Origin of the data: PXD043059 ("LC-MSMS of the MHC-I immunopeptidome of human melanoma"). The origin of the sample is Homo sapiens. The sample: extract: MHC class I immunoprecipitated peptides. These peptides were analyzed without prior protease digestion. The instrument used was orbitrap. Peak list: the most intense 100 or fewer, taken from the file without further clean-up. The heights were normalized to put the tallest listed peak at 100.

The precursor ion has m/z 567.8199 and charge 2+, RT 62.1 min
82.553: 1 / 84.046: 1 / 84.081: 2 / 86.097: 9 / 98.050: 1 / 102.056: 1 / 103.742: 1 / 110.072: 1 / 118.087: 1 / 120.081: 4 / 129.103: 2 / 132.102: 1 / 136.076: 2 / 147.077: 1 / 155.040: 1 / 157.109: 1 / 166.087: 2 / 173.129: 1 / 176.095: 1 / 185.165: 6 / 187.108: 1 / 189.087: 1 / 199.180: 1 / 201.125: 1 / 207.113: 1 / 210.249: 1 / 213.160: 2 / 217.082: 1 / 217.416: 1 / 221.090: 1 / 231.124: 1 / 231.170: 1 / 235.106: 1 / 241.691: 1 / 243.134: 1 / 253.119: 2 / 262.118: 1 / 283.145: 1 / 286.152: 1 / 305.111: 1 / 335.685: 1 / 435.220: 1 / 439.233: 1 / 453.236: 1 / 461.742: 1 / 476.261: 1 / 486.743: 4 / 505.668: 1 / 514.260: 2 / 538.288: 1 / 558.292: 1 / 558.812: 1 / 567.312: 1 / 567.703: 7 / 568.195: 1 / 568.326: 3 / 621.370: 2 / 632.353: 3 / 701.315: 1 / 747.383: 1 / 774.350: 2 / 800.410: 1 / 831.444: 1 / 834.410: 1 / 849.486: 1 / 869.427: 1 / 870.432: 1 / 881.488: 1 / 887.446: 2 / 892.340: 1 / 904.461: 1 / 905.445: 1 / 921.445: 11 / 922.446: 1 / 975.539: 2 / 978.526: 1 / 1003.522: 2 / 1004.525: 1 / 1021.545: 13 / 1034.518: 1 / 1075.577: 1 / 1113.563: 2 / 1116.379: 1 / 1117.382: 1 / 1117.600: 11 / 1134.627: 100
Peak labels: 132.102 y1 | 231.170 y2 | 621.370 y5 | 849.486 y7 | 978.526 y8 | 286.152 b2 | 514.260 b4 | 335.685 b5^2 | 904.461 b7 | 1003.522 b8 | 213.160 y2-H2O | 800.410 b6-NH3 | 887.446 b7-NH3 | 975.539 a8 | 558.812 precursor-H2O^2 | 1134.627 precursor | 86.097 Imm-L/I | 102.056 Imm-E | 120.081 Imm-F | 1004.525 b8 iso1
Possible identities: {"RELDRFSVL": "fairly high, 90%"}
Mods: none
Mass error: +5.2 ppm
Explained intensity: 59%
From protein: FAST kinase domain-containing protein 2, mitochondrial (FASTKD2, Q9NYY8)
Residues the ladder does not order: L3-D4, F6-S7